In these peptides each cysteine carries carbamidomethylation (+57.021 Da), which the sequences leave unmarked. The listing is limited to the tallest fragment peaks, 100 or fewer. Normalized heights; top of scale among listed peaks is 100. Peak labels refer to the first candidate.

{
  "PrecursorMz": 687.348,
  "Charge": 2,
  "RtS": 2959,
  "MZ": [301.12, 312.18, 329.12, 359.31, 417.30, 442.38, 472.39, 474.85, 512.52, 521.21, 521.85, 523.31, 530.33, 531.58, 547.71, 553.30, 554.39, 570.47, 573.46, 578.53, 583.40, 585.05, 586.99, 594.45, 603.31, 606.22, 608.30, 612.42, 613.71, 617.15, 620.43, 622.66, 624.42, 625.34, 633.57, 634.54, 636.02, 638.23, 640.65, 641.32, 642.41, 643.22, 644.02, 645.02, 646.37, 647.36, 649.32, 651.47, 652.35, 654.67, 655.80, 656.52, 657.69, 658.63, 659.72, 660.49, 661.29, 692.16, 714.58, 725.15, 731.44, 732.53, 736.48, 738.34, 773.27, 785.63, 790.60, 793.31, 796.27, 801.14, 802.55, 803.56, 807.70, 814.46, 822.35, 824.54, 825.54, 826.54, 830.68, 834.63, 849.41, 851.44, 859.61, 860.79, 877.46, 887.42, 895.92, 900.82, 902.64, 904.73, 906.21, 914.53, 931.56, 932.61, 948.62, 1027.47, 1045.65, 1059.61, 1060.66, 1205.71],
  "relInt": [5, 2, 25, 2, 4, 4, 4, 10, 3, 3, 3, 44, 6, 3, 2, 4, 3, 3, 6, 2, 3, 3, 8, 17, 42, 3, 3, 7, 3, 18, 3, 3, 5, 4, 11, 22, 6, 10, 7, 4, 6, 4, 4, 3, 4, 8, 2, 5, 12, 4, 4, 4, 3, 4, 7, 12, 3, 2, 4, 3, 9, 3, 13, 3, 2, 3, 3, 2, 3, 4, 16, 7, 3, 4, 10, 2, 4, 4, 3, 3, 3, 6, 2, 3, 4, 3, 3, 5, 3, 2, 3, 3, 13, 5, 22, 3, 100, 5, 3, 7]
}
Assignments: y3 +ALR 359.31, y4 +L 472.39, y5 +T 573.46, y6 +Y 736.48, y7 +D 851.44, y8 +P 948.62, y8^2+ 474.85, y9 +P 1045.65, y10 +C 1205.71, y10^2+ 603.31, b3 +PAC 329.12, b5 +PP 523.31, b6 +D 638.23, y8-NH3 931.56, y10-H2O^2+ 594.45, a3 301.12, y8-NH3 iso1 932.61
Assignment: PACPPDYTLALR - 99%
Mods: only the fixed ones; Calculated monoisotopic mass: 1372.6809 Da; Matched intensity: 46%; Measured neutral mass: 1372.681 Da; Stretches of unproven order: P1-A2, A10-R12

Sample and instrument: Organisms in this study: Mus musculus and Rattus norvegicus. Sample conditions: material: brain membrane fraction; treatment: affinity purification with anti-NLGN2; method: Orbitrap Elite, CID top10. The proteins underwent trypsin digestion. Fragment tolerance: 0.5 m/z.